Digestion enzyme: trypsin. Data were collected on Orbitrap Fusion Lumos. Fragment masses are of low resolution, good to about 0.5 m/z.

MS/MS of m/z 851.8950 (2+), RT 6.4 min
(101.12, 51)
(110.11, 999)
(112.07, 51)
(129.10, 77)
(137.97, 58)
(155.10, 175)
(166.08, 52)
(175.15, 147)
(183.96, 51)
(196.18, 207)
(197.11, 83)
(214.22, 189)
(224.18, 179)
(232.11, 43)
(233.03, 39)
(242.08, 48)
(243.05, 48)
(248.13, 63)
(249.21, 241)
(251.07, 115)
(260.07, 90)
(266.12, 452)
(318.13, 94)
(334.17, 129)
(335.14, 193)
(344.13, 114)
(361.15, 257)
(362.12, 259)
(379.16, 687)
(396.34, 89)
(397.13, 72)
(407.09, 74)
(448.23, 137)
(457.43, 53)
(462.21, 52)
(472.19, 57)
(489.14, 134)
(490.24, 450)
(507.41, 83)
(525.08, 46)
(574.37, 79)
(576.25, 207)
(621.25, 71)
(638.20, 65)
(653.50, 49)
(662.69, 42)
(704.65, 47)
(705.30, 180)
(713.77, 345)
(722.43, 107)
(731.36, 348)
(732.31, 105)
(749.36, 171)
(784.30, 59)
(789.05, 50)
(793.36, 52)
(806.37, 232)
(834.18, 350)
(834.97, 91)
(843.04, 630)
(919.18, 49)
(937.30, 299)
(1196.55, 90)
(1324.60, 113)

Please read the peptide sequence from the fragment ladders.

The neutral mass calculated from the precursor m/z 851.8950 and charge 2+ is 1701.775 Da.

y series, read from the C-terminus, beginning at water plus a proton (19.018):
y1 175.15: +156.13 = R
y2 335.14: +159.99 = C(+57.02)
y3 448.23: +113.09 = L/I
y4 576.25: +128.02 = K/Q
y5 705.30: +129.05 = E
y6 806.37: +101.07 = T
y7 937.30: +130.93 = M
y9 1196.55: +259.25 = a gap (could be C(+57.02) + V, or K/Q + M, in either order)
y10 1324.60: +128.05 = K/Q
Mass difference, last y ion to MH+: 378.18 = an unresolved gap

Series: b; read from: N-terminus; start: a proton (1.007):
b2 242.08: +241.07 = a gap (could be K/Q + L/I, in either order)
b3 379.16: +137.08 = H
b4 507.41: +128.25 = K/Q
b5 638.20: +130.79 = M

Across the two ladders, b 638.20 to the complement of y 937.30: 128.29 = K/Q

Sequence with mass gaps: [241.07]H(K/Q)M(K/Q)MTE(K/Q)LC[Carbamidomethyl]R. I and L are not distinguished.

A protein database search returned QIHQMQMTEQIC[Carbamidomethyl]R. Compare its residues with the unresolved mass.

QI accounts for the 241.07 gap (calc. 241.143).
Whole peptide: calculated 1701.775 Da, measured 1701.775.

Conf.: 99%
Assignments: 101.12: a1+, 110.11: H immonium, 175.15: y1+, 214.22: a2+, 224.18: b2-H2O+, 242.08: b2+, 318.13: y2-NH3+, 335.14: y2+, 361.15: b3-H2O+, 362.12: b3-NH3+, 379.16: b3+, 448.23: y3+, 489.14: b4-H2O+, 490.24: b4-NH3+, 507.41: b4+, 576.25: y4+, 621.25: b5-NH3+, 638.20: b5+, 662.69: y10++, 705.30: y5+, 722.43: y11-H2O++, 731.36: y11++, 749.36: b6-NH3+, 806.37: y6+, 843.04: precursor-H2O++, 937.30: y7+, 1196.55: y9+, 1324.60: y10+